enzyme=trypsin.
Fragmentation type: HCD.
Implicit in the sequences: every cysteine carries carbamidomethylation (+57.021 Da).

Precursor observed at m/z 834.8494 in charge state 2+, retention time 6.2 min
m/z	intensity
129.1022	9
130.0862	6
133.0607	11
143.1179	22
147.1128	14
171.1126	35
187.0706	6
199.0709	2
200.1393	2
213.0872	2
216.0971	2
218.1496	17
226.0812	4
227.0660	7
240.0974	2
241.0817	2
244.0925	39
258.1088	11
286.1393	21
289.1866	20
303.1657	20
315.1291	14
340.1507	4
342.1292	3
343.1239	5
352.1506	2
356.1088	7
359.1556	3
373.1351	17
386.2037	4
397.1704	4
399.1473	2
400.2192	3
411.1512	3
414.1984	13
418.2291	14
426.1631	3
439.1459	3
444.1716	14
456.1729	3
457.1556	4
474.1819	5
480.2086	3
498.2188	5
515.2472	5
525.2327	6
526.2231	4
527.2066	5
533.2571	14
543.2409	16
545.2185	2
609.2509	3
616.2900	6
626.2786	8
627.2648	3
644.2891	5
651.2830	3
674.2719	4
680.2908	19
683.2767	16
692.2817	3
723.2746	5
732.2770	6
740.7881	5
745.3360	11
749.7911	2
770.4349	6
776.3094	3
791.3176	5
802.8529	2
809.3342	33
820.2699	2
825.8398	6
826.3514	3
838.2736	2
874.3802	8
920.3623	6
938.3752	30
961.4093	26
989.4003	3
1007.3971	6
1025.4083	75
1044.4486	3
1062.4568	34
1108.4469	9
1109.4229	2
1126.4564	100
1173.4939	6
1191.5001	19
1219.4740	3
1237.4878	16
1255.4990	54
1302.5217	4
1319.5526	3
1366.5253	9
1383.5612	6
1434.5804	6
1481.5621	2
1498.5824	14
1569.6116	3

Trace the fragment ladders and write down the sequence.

In neutral form, the 2+ precursor at m/z 834.8494 has a mass of 1667.684 Da.

y ladder from the C-terminus, baseline water + proton = 19.018:
y1 147.1128: +128.0950 = K
y2 218.1496: +71.0368 = A
y3 289.1866: +71.0370 = A
y4 418.2291: +129.0425 = E
y5 533.2571: +115.0280 = D
y6 680.2908: +147.0337 = M(+15.99)
y7 809.3342: +129.0434 = E
y8 938.3752: +129.0410 = E
y9 1025.4083: +87.0331 = S
y10 1126.4564: +101.0481 = T
y11 1255.4990: +129.0426 = E
y12 1383.5612: +128.0622 = Q
y13 1498.5824: +115.0212 = D
y14 1569.6116: +71.0292 = A
The gap from the last y ion to the whole peptide (MH+) is 99.08, which corresponds to V

b series, reading in from the N-terminus, initial value a proton (1.007):
b2 171.1126: +170.1053 = a mass that would fit A + V, or G + L/I
b3 286.1393: +115.0267 = D
b4 414.1984: +128.0591 = Q
b5 543.2409: +129.0425 = E
b6 644.2891: +101.0482 = T
b? 989.4003: +345.1112 = a stretch that the mass alone does not identify

This spectrum was matched to VADQETSEEM[+15.9949]DEAAK, which has a computed mass of 1667.683 Da.

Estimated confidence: confident, 99%
Annotated peaks:
y1	147.11
y2	218.15
y3	289.19
y4	418.23
y5	533.26
y6	680.29
y7	809.33
y8	938.38
y9	1025.41
y10	1126.46
y11	1255.50
y12	1383.56
y12(2+)	692.28
y13	1498.58
y13(2+)	749.79
y14	1569.61
b2	171.11
b3	286.14
b4	414.20
b5	543.24
b6	644.29
b9	989.40
y1-H2O	129.10
y1-NH3	130.09
y2-H2O	200.14
y4-H2O	400.22
y5-H2O	515.25
y7-CH4SO	745.34
y7-H2O	791.32
y8-CH4SO	874.38
y8-H2O	920.36
y9-H2O	1007.40
y10-CH4SO	1062.46
y10-H2O	1108.45
y10-NH3	1109.42
y11-CH4SO	1191.50
y11-H2O	1237.49
y12-CH4SO	1319.55
y12-NH3	1366.53
y12-H2O(2+)	683.28
y13-CH4SO	1434.58
y13-NH3	1481.56
y13-H2O(2+)	740.79
y14-H2O(2+)	776.31
b4-NH3	397.17
b5-H2O	525.23
b6-H2O	626.28
b6-NH3	627.26
a2	143.12
a4	386.20
a6	616.29
a9	961.41
prec-CH4SO(2+)	802.85
prec-H2O(2+)	825.84
int AD	187.07
int DQ-CO	216.10
int QE-H2O	240.10
int DQ	244.09
int QE	258.11
int ADQ	315.13
int QET	359.16
int DQE	373.14
int ADQE	444.17
int DQET	474.18